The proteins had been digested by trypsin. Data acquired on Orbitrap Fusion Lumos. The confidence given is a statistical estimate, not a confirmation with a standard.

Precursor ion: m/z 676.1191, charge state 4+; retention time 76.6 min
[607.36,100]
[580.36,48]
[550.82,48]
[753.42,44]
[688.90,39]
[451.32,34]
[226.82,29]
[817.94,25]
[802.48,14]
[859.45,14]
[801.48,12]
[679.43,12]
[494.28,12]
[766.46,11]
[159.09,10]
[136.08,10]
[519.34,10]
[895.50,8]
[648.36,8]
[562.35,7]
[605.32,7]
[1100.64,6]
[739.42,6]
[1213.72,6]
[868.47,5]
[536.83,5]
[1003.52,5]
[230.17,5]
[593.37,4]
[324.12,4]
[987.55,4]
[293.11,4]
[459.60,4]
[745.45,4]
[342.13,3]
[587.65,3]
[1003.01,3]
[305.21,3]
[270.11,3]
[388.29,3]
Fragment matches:
451.32	y1 +K[TMTpro]
580.36	y2 +E
679.43	y3 +V
766.46	y4 +S
895.50	y5 +E
987.55	b7
494.28	b7++
1100.64	b8 +L
550.82	b8++
1213.72	b9 +L
607.36	b9++
688.90	b10++ +Y
753.42	b11++ +E
817.94	b12++ +E
868.47	b13++ +T
562.35	y2-H2O
859.45	b13-H2O++
1003.01	b16-H2O++
293.11	internal YE
136.08	Imm-Y
305.21	tag ion
1003.52	b16-H2O++ iso1
Suggested sequence: [TMTpro]-RPASEAALLYEETAESVEK[TMTpro] (very high)
PTMs: a TMTpro tag on the N-terminus and a TMTpro tag on K19; Chemical formula: C106[13C]14H195N25[15N]4O40; Matched intensity: 77%; Precursor neutral mass: 2700.447 Da; Stretches of unproven order: R1-A7